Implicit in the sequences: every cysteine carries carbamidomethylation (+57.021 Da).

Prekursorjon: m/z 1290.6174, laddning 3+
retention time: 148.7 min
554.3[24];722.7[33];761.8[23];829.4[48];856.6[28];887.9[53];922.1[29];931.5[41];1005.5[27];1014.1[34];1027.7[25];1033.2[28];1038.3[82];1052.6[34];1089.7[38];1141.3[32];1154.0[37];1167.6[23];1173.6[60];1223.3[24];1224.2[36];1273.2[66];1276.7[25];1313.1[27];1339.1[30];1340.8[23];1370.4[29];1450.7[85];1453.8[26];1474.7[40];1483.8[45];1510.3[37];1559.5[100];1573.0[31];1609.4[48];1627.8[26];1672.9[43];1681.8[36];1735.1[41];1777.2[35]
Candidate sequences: {"EVFESLIDAGAEYIQVDEPILVTDDSESYENITR[+10.0083]": 0.50}
Annotated peaks: b_17-H2O++ or y_16++ at 931.5, y_10+ or y_21++ at 1223.3

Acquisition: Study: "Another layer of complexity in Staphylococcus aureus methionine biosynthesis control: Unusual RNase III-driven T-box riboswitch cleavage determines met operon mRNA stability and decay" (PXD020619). The sample was obtained from Staphylococcus aureus subsp. aureus str. Newman. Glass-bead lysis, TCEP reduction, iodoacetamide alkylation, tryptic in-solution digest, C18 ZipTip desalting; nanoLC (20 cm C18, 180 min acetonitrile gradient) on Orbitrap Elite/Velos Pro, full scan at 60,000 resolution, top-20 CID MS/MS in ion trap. The digest was prepared with trypsin. The spectra were recorded with CID fragmentation. MS2 resolution: low (0.5 m/z tolerance).